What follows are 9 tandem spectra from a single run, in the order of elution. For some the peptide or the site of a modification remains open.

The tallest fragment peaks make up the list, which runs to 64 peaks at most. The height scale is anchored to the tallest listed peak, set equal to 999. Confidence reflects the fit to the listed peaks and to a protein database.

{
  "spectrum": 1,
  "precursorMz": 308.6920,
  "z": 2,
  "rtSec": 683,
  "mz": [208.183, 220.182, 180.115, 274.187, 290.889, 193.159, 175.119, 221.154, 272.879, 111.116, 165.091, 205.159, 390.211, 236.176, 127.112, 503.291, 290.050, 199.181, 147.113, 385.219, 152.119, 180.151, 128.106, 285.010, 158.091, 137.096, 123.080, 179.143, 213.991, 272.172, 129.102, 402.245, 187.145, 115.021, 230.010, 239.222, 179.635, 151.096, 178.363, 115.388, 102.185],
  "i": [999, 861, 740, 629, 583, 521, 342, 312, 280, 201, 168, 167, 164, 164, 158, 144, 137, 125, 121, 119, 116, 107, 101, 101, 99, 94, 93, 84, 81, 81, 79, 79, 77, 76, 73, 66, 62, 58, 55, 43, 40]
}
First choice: not identified
Neutral mass: 615.369 Da

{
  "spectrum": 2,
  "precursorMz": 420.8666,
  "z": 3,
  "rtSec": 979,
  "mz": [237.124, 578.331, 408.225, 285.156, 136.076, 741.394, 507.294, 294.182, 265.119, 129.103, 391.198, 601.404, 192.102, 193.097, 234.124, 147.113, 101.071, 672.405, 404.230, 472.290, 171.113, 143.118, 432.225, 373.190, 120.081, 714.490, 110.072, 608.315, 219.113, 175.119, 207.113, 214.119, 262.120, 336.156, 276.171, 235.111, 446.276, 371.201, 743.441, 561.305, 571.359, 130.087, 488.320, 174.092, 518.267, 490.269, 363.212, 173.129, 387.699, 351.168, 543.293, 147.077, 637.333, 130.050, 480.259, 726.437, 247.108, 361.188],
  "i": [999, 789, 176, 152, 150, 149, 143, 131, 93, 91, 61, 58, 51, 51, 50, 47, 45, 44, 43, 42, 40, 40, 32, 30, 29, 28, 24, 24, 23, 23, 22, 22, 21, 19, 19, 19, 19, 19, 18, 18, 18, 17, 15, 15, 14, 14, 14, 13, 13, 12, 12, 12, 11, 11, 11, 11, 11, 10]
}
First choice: DEELHADYIR
Estimated confidence: likely, 65%
Neutral mass: 1259.578 Da
Ions assigned:
ion	m/z
Imm-H	110.072
Imm-Y	136.076
y1	175.119
y6²⁺	387.699
y5	637.333
Probably mixed in: TYAVNFK (2+), giving y1 147.113, b2 265.119, y2 294.182, b3 336.156, y3 408.225, y4 507.294, y5 578.331, y6 741.394

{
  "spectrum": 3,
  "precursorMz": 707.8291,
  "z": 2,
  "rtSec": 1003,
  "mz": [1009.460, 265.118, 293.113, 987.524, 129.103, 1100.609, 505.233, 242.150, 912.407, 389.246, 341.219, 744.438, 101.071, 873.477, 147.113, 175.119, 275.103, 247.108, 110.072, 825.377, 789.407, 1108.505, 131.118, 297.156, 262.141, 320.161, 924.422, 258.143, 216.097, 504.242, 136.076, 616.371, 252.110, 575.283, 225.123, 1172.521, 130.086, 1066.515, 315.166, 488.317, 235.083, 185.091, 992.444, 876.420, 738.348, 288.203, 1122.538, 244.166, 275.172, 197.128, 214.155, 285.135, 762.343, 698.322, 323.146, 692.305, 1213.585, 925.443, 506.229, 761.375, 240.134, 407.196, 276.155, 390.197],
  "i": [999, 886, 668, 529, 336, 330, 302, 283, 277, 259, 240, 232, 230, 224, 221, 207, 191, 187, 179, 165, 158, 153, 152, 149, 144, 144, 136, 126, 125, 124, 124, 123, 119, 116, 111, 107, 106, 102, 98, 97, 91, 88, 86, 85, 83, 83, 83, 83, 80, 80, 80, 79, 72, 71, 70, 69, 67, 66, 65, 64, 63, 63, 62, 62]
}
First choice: LQTM[Oxidation]YDELEQK selected as M+1
Estimated confidence: unlikely, 25%
Runners-up: [Acetyl]-SYVGWRSM[Oxidation]DQK - unlikely, 20%
The fragments do not clearly separate these candidates.
Neutral mass: 1413.644 Da (M+1 peak)
Ions assigned under the best match:
ion	m/z
Imm-Q	101.071
y1-H2O	129.103
y1-NH3	130.086
Imm-Y	136.076
y1	147.113
a2	214.155
b2-NH3	225.123
b2	242.150
y2-NH3	258.143
y2	275.172
y5-NH3²⁺	315.166
prec-H2O²⁺	698.322
y6	761.375
y7	924.422
b8-H2O	992.444
y9	1172.521

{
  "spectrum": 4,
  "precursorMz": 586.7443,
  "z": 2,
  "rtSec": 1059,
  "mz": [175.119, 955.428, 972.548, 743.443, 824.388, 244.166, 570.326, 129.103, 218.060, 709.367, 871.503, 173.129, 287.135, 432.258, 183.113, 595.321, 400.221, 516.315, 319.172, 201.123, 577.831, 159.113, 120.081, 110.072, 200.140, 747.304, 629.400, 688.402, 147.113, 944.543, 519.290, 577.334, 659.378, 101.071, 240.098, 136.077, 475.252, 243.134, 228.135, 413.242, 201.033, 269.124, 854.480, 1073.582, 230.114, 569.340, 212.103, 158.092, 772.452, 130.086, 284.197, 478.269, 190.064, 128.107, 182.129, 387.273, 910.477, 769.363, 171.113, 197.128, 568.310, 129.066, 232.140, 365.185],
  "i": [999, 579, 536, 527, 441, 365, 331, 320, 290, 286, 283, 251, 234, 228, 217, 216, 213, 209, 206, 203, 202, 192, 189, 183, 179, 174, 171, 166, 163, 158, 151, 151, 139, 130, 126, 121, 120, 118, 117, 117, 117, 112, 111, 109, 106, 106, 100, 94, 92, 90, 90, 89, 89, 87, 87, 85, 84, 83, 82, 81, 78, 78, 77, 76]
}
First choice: GC[Carbamidomethyl]MDNYLSGR
Estimated confidence: confident, 99%
Chemical formula: C46H73N15O17S2 | Neutral mass: 1171.474 Da | Order not fixed by the main ion series: G1-C2
Ions assigned:
ion	m/z
Imm-Y	136.077
y1-NH3	158.092
y1	175.119
a2	190.064
b2	218.060
y2	232.140
y3	319.172
y4	432.258
y5	595.321
y6	709.367
y7	824.388
y8	955.428
Probably mixed in: QVATLAIAGAEK (2+), giving y1 147.113, b2 228.135, b4 400.221, y5 475.252, y8 772.452, y10 944.543

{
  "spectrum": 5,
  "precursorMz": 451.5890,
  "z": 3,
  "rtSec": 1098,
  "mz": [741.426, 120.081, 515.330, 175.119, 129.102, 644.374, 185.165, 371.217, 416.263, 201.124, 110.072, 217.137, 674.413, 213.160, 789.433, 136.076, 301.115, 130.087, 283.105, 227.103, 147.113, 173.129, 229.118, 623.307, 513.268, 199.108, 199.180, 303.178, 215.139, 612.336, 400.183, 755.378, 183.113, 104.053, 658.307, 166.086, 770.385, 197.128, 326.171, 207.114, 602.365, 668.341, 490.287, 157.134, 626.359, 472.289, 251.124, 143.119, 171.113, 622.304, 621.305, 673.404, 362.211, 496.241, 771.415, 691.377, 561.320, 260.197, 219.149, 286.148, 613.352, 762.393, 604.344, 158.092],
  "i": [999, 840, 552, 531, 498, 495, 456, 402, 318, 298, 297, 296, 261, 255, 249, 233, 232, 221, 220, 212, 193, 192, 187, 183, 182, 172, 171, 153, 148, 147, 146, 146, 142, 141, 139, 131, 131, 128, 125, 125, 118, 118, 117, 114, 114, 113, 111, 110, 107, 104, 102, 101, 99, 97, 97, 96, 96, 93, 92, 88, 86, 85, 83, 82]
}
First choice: IVEGNVPEVIQR
Estimated confidence: confident, 99%
Chemical formula: C59H101N17O19 | Neutral mass: 1351.745 Da | Order not fixed by the main ion series: I1-V2, E3-N5
Ions assigned:
ion	m/z
y1-NH3	158.092
y1	175.119
a2	185.165
b2	213.160
int EGN-H2O	283.105
y2-NH3	286.148
int EGN	301.115
y2	303.178
int VPE	326.171
y6-H2O²⁺	362.211
y6²⁺	371.217
int VEGN	400.183
y3	416.263
b5-NH3	496.241
b5	513.268
y4	515.330
b6	612.336
y5-H2O	626.359
y5	644.374
b7-H2O	691.377
y6	741.426

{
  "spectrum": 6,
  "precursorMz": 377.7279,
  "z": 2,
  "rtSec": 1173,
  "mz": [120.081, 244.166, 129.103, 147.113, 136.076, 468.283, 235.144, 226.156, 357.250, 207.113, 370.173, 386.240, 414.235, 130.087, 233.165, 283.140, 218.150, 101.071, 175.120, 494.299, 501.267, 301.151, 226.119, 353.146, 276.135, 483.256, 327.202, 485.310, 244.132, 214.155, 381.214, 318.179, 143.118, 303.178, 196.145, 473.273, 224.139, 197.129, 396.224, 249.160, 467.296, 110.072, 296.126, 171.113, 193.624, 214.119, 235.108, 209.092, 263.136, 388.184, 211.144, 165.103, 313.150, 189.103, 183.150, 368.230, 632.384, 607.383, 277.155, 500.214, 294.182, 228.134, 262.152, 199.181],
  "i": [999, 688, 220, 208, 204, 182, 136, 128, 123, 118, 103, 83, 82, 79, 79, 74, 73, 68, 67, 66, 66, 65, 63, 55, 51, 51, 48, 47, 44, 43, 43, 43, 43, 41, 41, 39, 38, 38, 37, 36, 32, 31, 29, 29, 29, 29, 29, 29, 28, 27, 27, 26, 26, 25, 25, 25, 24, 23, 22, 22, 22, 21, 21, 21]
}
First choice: no confident match
Neutral mass: 753.441 Da
Some peaks fit a peptide that may have been co-isolated: DKGISFQLPK (3+), giving y1 147.113, y2 244.166, b3 301.151, y3 357.250, b4 414.235, y4 485.310, b5 501.267

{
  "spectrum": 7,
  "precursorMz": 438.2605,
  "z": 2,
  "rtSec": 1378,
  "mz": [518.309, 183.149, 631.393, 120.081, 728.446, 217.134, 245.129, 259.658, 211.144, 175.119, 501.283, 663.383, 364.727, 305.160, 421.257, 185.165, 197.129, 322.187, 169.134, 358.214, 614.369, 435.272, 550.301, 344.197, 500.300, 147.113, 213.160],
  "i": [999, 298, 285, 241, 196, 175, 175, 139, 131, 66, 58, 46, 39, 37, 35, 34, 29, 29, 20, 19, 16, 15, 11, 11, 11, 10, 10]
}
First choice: FPLPVFR
Estimated confidence: confident, 99%
Chemical formula: C45H66N10O8 | Neutral mass: 874.506 Da | Order not fixed by the main ion series: none
Ions assigned:
ion	m/z
Imm-F	120.081
int PV-CO	169.134
y1	175.119
int PL-CO	183.149
int PV	197.129
int PL	211.144
a2	217.134
b2	245.129
y4²⁺	259.658
y2-NH3	305.160
y2	322.187
int PVF	344.197
b3	358.214
y6²⁺	364.727
y3	421.257
y4-H2O	500.300
y4-NH3	501.283
y4	518.309
y5-NH3	614.369
y5	631.393
y6	728.446

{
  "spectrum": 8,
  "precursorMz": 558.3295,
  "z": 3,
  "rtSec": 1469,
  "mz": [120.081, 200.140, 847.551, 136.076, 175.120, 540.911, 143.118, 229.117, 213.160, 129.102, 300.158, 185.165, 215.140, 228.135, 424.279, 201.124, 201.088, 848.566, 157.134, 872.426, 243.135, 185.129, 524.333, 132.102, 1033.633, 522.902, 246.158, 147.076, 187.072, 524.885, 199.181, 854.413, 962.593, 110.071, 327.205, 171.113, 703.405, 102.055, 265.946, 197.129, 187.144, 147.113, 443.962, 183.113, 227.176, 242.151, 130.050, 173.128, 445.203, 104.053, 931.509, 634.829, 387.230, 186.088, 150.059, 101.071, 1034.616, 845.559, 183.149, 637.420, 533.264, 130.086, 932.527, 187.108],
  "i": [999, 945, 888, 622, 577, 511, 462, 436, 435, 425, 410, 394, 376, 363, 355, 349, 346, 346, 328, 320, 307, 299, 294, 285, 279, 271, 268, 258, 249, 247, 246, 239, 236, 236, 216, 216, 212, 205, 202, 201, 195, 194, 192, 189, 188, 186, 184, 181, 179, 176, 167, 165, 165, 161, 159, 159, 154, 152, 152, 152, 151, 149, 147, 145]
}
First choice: NLVEALADPLIHLVR
Estimated confidence: confident, 99%
Chemical formula: C76H129N21O21 | Neutral mass: 1671.967 Da | Order not fixed by the main ion series: N1-L2, E4-L6, P9-L10, H12-V14
Ions assigned:
ion	m/z
Imm-E	102.055
Imm-H	110.071
y1	175.120
a2	200.140
b2	228.135
int VEA	300.158
b3	327.205
y7²⁺	424.279
y4	524.333
y5	637.420
y7	847.551
y8	962.593
y9	1033.633

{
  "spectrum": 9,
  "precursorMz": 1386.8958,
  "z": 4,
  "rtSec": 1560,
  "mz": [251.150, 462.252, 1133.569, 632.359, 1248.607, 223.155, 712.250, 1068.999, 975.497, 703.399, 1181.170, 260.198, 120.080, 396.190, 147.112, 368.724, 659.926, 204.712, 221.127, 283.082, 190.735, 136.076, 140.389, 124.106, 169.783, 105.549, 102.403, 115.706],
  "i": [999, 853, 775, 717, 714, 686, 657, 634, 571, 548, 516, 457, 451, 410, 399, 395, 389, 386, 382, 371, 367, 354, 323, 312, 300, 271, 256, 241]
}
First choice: not identified
Neutral mass: 5543.554 Da

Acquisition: The biological material was derived from Vibrio cholerae O1 biovar El Tor str. N16961. Membrane fractions of Vibrio cholerae wild type, a glpG deletion mutant and an rssP insertion mutant were compared by label-free proteomics. The aim was to find proteins that need the rhomboid proteases GlpG or RssP for membrane localization. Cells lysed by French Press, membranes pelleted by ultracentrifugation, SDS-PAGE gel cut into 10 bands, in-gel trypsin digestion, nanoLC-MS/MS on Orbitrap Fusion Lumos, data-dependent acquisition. Sample details: strain: N16961; material: membrane fraction; fraction: gel band 10. Peptides were generated by digestion with trypsin. MS used: Orbitrap Fusion Lumos.